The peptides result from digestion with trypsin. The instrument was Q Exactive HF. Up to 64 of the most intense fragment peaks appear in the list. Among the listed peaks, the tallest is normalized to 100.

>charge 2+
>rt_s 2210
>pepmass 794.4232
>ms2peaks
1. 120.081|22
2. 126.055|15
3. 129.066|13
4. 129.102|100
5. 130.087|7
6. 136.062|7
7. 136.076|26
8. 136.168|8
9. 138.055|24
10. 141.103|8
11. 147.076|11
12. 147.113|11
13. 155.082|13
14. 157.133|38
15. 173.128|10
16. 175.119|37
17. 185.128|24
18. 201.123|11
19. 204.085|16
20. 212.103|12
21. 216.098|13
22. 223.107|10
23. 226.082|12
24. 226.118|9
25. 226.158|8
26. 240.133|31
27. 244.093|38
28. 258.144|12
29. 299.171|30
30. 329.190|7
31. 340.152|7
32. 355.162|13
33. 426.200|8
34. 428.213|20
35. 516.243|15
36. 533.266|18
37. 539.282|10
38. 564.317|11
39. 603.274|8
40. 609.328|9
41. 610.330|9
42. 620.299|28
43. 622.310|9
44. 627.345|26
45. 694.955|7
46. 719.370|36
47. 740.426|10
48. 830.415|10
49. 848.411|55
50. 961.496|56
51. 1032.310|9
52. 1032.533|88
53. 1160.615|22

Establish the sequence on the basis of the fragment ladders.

The uncharged mass of the precursor at m/z 794.4232 (2+) is 1586.832 Da.

y series (read from the C-terminus; start 19.018, water plus a proton):
y1 175.119: +156.101 = R
y(n) 533.266: +358.147 = a gap (residues unknown)
y(n) 620.299: +87.033 = S
y(n) 719.370: +99.071 = V
y(n) 848.411: +129.041 = E
y(n) 961.496: +113.085 = L/I
y(n) 1032.533: +71.037 = A
y(n) 1160.615: +128.082 = K
MH+ exceeds the last y ion by 427.22, corresponding to a gap (residues unknown)

The b series is read from the N-terminus and starts from a proton (1.007):
b2 185.128: +184.121 = a mass that would fit A + L/I
b3 299.171: +114.043 = N
b4 428.213: +129.042 = E
b6 627.345: +199.132 = a mass that would fit A + K
b7 740.426: +113.081 = L/I

Reading, N- to C-terminus: (184.121 Da)NEKALEVS(358.147 Da)R (unresolved stretches are given as masses). Each L may be isoleucine.

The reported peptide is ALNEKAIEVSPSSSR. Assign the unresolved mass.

- AL: calculated 184.121, observed 184.121
- PSSS: calculated 358.149, observed 358.147
The peptide's calculated mass is 1586.826 Da.

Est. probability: 0.99
Explained peaks: 1032.533 = y10; 961.496 = y9; 848.411 = y8; 244.093 = internal NE; 157.133 = a2; 175.119 = y1; 719.370 = y7; 240.133 = internal EK-H2O; 299.171 = b3; 620.299 = y6; 627.345 = b6; 185.128 = b2; 1160.615 = y11; 428.213 = b4; 533.266 = y5; 516.243 = y5-NH3; 216.098 = internal NE-CO; 258.144 = internal EK; 226.082 = internal NE-H2O; 740.426 = b7; 539.282 = b5-NH3; 609.328 = b6-H2O; 603.274 = y6-NH3